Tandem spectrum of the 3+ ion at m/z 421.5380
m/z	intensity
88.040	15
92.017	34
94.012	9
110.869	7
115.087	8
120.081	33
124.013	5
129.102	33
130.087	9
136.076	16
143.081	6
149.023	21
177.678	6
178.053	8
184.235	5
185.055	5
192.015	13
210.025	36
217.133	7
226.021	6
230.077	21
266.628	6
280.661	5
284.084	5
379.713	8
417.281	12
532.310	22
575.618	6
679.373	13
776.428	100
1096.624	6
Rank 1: DNAADPFDAKAK
ID confidence: 90%
Other possibilities: none
Chemical formula: C54H83N15O20 | Calculated monoisotopic mass: 1261.5939 Da | Error: -1.4 ppm | Share of listed intensity explained: 59% | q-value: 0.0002 | Organism: Flavobacterium johnsoniae | Order not fixed by the main ion series: D1-N2, A3-D5, A9-K12
Peaks accounted for: 88.040 is a1, 115.087 is internal-AA-CO, 120.081 is F immonium, 129.102 is y1-H2O, 130.087 is y1-NH3, 143.081 is internal-AA, 230.077 is b2, 284.084 is b3-NH3, 379.713 is y7-H2O++, 417.281 is y4, 532.310 is y5, 679.373 is y6, 776.428 is y7

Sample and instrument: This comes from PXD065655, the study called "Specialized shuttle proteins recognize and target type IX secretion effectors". In terms of species, the sample is from Flavobacterium johnsoniae. Sample conditions: strain: CJ1827 (streptomycin-resistant derivative of ATCC 17061); material: cell lysate; medium: Casitone Yeast Extract (CYE); extract: anti-GFP co-immunoprecipitation after DSSO cross-linking. The digestion used trypsin. Instrument | Q Exactive Plus. Where isotope peaks gave a fragment's charge, it was converted to its singly charged m/z.